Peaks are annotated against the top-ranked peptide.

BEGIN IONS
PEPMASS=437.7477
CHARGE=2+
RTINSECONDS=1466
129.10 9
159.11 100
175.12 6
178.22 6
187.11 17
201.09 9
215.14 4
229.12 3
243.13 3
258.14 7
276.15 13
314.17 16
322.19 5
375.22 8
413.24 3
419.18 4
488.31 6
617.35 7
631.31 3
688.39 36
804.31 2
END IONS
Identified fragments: y2 +EK (276.15) | y3 +V (375.22) | y4 +L (488.31) | y5 +E (617.35) | y6 +A (688.39) | b2 +SV (187.11) | b3 +A (258.14) | y1-H2O (129.10) | a2 (159.11) | internal AE (201.09) | internal EL-CO (215.14) | internal VE (229.12) | internal EL (243.13) | internal AEL (314.17) | internal VAEL (413.24)
Peptide matches: {"SVAELVEK": 0.99}
Mods: none
Chemical formula: C38H67N9O14
Matched intensity: 90%
Cleavages seen: 5 of 7
Order taken from the database: S1-V2, E7-K8

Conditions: For digestion, trypsin was used. Fragment spectra were generated by HCD and measured on Orbitrap Fusion Lumos.